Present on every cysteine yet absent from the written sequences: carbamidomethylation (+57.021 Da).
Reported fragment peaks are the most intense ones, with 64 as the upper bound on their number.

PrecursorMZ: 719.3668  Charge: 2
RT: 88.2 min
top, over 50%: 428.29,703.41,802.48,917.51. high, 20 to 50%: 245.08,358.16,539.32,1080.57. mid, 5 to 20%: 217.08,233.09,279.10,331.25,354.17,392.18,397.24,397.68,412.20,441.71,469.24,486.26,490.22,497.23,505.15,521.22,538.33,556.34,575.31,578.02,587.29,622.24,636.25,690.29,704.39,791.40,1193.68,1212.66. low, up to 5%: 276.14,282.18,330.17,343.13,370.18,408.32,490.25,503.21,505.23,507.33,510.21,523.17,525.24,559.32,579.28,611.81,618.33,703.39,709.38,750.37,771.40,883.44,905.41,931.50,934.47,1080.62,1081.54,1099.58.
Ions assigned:
428.29	y4
556.34	y5
703.41	y6
802.48	y7
917.51	y8
1080.57	y9
1193.68	y10
245.08	b2
358.16	b3
521.22	b4
636.25	b5
539.32	y5-NH3
503.21	b4-H2O
217.08	a2
330.17	a3
276.14	int(FQ)
279.10	int(YD)
282.18	int(PLA)
392.18	int(LYD)
Rank 1: DELYDVFQPLAK (confident)
Mods: none | Molecular formula: C67H100N14O21 | Precursor mass error: +0.2 ppm | Cleavages seen: 7 of 11 | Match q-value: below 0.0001 | Organism: Schizosaccharomyces pombe | Observed mass: 1436.719 Da | Residues whose order the peaks leave open: D1-E2, P9-K12

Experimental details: The sample originates from Schizosaccharomyces pombe 927. Sample details: material: mitochondria; extract: anti-cMyc immunoprecipitate. The proteins underwent trypsin digestion. Data were collected on timsTOF Pro.